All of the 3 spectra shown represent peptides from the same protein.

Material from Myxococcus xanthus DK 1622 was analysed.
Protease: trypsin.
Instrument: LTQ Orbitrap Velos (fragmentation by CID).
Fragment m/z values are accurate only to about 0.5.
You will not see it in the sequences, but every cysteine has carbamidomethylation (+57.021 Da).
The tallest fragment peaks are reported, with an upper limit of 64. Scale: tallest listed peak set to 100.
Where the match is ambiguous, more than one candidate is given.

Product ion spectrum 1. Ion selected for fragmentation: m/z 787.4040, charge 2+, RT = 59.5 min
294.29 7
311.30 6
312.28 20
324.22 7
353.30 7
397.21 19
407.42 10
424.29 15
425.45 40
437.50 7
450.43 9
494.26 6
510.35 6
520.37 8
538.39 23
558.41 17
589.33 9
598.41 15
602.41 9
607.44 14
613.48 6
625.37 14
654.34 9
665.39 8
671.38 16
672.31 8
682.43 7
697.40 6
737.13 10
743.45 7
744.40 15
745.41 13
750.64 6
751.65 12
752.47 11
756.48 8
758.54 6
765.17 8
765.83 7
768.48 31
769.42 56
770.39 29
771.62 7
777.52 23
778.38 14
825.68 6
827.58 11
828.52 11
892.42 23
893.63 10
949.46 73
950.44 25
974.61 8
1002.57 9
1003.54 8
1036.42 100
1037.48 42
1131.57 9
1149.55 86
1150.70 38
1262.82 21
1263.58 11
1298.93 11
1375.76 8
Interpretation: TPLIISGPTEDSTDK - 99%
Peak assignments:
y8 892.42
y9 949.46
y10 1036.42
y11 1149.55
y13 1375.76
y14^2+ 737.13
b3 312.28
b4 425.45
b5 538.39
b6 625.37
b7 682.43
y11-18 1131.57
b3-18 294.29
b4-18 407.42
b5-18 520.37
b6-18 607.44
b7-17 665.39
a5 510.35
y9 isotope 950.44
y10 isotope 1037.48
y11 isotope 1150.70

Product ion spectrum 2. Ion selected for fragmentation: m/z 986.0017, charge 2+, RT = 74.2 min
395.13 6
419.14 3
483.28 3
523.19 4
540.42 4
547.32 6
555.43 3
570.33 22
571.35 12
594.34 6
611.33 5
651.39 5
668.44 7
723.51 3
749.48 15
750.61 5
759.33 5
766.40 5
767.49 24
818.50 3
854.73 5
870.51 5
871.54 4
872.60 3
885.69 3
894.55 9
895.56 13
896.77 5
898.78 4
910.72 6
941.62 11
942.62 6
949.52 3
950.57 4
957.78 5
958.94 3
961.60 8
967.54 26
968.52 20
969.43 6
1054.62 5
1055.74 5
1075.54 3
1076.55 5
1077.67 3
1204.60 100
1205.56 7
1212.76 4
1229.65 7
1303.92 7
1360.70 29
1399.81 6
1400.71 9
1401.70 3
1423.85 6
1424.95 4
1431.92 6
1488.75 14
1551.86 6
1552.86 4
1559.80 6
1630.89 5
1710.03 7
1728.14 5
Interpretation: QVLAAGAGVPLVEYDEDPK - 99%
Peak assignments:
y6 766.40
y7 895.56
y10 1204.60
y12 1360.70
y14 1488.75
y15 1559.80
y16 1630.89
b5 483.28
b6 540.42
b7 611.33
b8 668.44
b9 767.49
b12 1076.55
b7-17 594.34
b8-17 651.39
b9-18 749.48
b17-18 1710.03
b9-18 isotope 750.61
b12 isotope 1077.67
y10 isotope 1205.56

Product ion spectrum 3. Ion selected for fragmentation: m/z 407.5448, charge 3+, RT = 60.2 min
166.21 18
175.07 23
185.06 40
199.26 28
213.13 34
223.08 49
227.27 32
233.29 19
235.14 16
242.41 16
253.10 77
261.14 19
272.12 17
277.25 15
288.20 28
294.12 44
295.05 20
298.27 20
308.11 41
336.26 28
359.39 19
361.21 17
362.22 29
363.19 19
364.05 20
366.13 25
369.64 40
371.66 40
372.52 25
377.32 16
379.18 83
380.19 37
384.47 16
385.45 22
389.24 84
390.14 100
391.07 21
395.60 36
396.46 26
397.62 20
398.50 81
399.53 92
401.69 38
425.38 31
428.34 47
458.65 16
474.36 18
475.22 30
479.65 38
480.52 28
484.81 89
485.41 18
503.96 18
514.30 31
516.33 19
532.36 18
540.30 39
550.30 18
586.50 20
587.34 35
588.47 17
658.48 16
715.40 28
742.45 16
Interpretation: DHLLAMDHLR - 99%
Peak assignments:
y1 175.07
y2 288.20
y3 425.38
y4 540.30
y5^2+ 336.26
y6 742.45
y6^2+ 371.66
y7^2+ 428.34
y8^2+ 484.81
b2 253.10
b3 366.13
b5 550.30
b2-18 235.14
parent-18^3+ 401.69

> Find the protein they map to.
Protein translocase subunit SecA (secA, Q1D1H8).

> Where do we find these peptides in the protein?
TPLIISGPTEDSTDK (221-235), QVLAAGAGVPLVEYDEDPK (676-694), DHLLAMDHLR (807-816).

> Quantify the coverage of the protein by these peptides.
Covered residues: 44/940 (5%).